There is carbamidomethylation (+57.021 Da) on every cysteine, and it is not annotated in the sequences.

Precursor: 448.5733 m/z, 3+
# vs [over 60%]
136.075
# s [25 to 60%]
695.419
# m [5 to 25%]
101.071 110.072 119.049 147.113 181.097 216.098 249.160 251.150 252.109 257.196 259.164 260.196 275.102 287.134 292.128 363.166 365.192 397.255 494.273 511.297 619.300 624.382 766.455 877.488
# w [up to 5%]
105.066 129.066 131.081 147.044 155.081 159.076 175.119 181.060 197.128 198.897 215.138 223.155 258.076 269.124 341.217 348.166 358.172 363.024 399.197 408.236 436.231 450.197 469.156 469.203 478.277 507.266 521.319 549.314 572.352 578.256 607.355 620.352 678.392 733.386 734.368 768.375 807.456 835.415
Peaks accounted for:
136.075,immonium Y
695.419,y6+
766.455,y7+
624.382,y5+
292.128,b2+
101.071,immonium Q
365.192,int. LNH
110.072,immonium H
511.297,y4+
397.255,y3+
147.113,y1+
363.166,b3+
287.134,int. QAS
216.098,int. SQ
252.109,int. NH
877.488,y8-NH3+
494.273,y4-NH3+
275.102,b2-NH3+
260.196,y2+
251.150,int. HL
678.392,y6-NH3+
478.277,int. LNHL
269.124,int. QAS-H2O
436.231,int. ALNH
131.081,int. AS-CO
450.197,b4+
159.076,int. AS
358.172,int. ASQA
223.155,int. HL-CO
607.355,y5-NH3+
578.256,b5+
Peptide call: YQASQAALNHLK
Match confidence: firm
Chemical formula: C59H94N18O18 | Calculated monoisotopic mass: 1342.6993 Da | Bond coverage: 10 of 11 | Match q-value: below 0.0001 | Precursor neutral mass: 1342.698 Da | Stretches of unproven order: Y1-Q2

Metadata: Species sampled: Schistosoma mansoni. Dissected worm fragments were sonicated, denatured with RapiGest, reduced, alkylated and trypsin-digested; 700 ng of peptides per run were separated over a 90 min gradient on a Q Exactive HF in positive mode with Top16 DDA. Experimental condition: material: esophageal fragment of adult worm; time: adult, 45 days after mouse infection. Cleavage enzyme: trypsin. Acquisition was done on Q Exactive HF.